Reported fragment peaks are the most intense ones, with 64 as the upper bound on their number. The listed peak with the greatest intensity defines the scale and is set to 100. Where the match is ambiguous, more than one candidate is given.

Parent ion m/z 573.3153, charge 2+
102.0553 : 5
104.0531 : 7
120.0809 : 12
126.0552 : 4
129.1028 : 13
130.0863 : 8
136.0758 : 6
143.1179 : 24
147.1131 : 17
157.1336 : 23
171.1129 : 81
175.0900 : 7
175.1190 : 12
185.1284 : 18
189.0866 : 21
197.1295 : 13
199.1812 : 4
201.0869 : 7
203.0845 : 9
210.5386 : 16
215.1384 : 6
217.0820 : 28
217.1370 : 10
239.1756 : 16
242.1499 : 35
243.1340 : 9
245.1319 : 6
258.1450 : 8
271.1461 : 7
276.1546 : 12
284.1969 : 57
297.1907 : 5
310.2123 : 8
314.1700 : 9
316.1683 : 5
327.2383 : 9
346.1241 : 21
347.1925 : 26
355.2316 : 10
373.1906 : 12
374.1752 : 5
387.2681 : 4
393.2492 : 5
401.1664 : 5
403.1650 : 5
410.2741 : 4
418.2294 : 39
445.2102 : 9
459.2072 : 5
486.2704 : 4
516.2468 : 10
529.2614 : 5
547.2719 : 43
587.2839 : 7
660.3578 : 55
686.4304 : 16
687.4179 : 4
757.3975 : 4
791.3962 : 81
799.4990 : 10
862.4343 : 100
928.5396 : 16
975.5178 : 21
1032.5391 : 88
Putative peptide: IGLAMIEAAEK
How sure: 99%
Other candidates: nothing close
Chemical formula: C50H88N12O16S
Theoretical neutral mass: 1144.6162 Da
Precursor mass error: -0.1 ppm
Matched intensity: 77%
Backbone bonds with an ion: 10 of 10
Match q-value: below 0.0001
Protein match: Cysteine synthase (cysK, P37887)
Position in protein: 48-58
Protein's organism: Bacillus subtilis
Precursor neutral mass: 1144.616 Da
Order taken from the database: none
Peaks accounted for: 102.0553: E immonium; 104.0531: M immonium; 129.1028: y1-H2O; 130.0863: y1-NH3; 143.1179: a2; 147.1131: y1; 157.1336: internal LA-CO; 171.1129: b2; 175.0900: internal AM-CO; 185.1284: internal LA; 201.0869: internal EA; 203.0845: internal AM; 215.1384: internal IE-CO; 217.1370: internal MI-CO; 242.1499: internal GLA; 243.1340: internal IE; 245.1319: internal MI; 258.1450: y2-H2O; 276.1546: y2; 284.1969: b3; 314.1700: internal IEA; 316.1683: internal LAM; 327.2383: a4; 347.1925: y3; 355.2316: b4; 373.1906: internal GLAM; 374.1752: internal MIE; 401.1664: internal EAAE; 418.2294: y4; 445.2102: internal AMIE; 486.2704: b5; 529.2614: y5-H2O; 547.2719: y5; 660.3578: y6; 791.3962: y7; 862.4343: y8; 975.5178: y9; 1032.5391: y10

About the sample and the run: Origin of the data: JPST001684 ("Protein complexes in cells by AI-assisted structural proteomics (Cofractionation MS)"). The biological source of the sample is Bacillus subtilis subsp. subtilis str. 168. Conditions of this sample: strain: 168. The proteins had been digested by trypsin. These spectra were measured on Q Exactive.